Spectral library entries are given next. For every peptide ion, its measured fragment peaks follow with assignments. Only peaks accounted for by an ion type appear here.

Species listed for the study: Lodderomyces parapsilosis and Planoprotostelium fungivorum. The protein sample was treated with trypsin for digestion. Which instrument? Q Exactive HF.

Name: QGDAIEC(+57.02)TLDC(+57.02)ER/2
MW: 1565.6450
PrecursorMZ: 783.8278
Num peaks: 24
158.0920 132 a2+
168.0769 116 b2-H2O+
169.0602 185 b2-NH3+
175.1198 481 y1+
186.0870 108 b2+
244.0926 105 internal GDA
283.1034 488 b3-H2O+
284.0872 781 b3-NH3+
290.0782 116 internal EC(+57.02)
301.1137 380 b3+
354.1406 492 b4-H2O+
355.1239 623 b4-NH3+
372.1502 324 b4+
447.1632 108 y3-NH3+
464.1929 999 y3+
467.2260 86 b5-H2O+
579.2173 333 y4+
692.2969 250 y5+
793.3480 333 y6+
936.3519 163 y7-NH3+
953.3781 619 y7+
1064.4224 182 y8-H2O+
1082.4238 803 y8+
1195.5066 233 y9+
Match confidence: near certain, 99%

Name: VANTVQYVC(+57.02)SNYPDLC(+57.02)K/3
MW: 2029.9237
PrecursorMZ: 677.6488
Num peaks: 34
129.1023 160 y1-H2O+
130.0862 68 y1-NH3+
133.0429 261 imm. C(cam)
136.0758 999 imm. Y
143.1175 155 a2+
147.1124 74 y1+
171.1117 185 b2+
186.0877 82 internal AN
198.0869 110 internal NT-H2O
202.0813 73 internal SN
213.0865 205 internal PD
216.0979 239 internal NT
228.1339 156 internal VQ
248.0701 110 internal C(+57.02)S
264.1325 87 internal QY-CO
269.1253 84 internal ANT-H2O
287.1360 73 internal ANT
289.1306 100 y2-H2O+
292.1297 95 internal QY
307.1434 597 y2+
326.1710 155 internal PDL
368.1908 207 b4-H2O+
386.2012 109 b4+
391.1975 89 internal VQY
420.2263 296 y3+
467.2637 102 b5-H2O+
485.2722 109 b5+
489.2344 72 internal YPDL
535.2521 153 y4+
595.3227 86 b6-H2O+
632.3068 769 y5+
759.3710 152 b7-NH3+
776.3867 78 b7+
795.3657 152 y6+
Match confidence: near certain, 99%